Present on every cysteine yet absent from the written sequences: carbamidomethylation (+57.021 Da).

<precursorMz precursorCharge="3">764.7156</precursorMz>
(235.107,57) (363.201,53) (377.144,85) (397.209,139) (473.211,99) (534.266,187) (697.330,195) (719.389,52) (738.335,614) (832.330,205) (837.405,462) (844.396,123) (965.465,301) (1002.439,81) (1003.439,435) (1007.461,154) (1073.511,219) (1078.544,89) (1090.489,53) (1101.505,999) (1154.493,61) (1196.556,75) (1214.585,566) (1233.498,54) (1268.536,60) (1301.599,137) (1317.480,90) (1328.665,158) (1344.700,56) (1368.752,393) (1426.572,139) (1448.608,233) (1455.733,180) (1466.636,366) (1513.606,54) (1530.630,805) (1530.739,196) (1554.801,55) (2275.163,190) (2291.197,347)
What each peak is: 363.201 (y3 +TSR); 738.335 (y7); 837.405 (y8 +V); 965.465 (y9 +Q); 1078.544 (y10 +L); 832.330 (b7); 473.211 (b8 2+ +L); 1002.439 (b9 +G); 1101.505 (b10 +V); 1214.585 (b11 +I); 1455.733 (b13 +LQ); 1554.801 (b14 +V); 1073.511 (a10)
Potential peptides: {"NEEHHNALGVILQVSSNSTSR": "90%"}
Calculated monoisotopic mass: 2291.1254 Da | Intensity explained: 44% | Cleavages seen: 9 of 20 | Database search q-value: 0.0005

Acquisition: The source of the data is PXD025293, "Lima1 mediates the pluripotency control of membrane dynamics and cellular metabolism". Organism of origin: Mus musculus. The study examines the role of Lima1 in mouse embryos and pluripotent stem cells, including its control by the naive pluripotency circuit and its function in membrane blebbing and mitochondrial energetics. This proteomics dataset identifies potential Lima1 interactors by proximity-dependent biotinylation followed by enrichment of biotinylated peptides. Recorded for this sample: treatment: proximity-dependent biotinylation of Lima1 interactors; extract: anti-biotin antibody enrichment of biotinylated peptides. Digestion protease: trypsin. The instrument in this experiment was timsTOF Pro. The software merged each recognised isotope cluster into one peak at charge 1.